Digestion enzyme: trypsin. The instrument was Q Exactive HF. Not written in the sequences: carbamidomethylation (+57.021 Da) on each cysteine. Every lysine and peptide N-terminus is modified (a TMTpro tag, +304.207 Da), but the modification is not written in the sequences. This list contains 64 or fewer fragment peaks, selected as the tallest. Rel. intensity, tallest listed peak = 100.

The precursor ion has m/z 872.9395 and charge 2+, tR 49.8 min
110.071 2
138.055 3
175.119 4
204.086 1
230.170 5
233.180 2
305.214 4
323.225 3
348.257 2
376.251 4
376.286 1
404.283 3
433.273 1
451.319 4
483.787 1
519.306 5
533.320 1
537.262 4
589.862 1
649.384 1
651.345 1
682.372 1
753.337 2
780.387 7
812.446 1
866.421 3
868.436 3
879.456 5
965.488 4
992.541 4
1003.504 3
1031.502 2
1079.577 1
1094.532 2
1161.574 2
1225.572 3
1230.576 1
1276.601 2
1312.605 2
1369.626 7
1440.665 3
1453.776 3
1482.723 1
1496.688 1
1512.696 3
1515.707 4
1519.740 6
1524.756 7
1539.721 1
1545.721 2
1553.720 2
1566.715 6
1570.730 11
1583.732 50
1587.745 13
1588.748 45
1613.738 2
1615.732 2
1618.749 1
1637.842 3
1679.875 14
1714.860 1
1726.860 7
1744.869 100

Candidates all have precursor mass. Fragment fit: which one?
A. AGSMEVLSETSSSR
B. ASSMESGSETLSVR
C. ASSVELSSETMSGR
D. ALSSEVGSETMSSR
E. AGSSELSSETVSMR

(A)
Number of matched b and y ions: 16 for A, 4 for B, 5 for C, 4 for D and 7 for E.

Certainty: high, 99%
What each peak is:
175.119	y1
305.214	tag ion
348.257	a1
376.251	b1
433.273	b2
537.262	y5
651.345	b4
753.337	y7
780.387	b5
866.421	y8
879.456	b6
965.488	y9
992.541	b7
1079.577	b8
1094.532	y10
1225.572	y11
1312.605	y12
1369.626	y13
1744.869	prec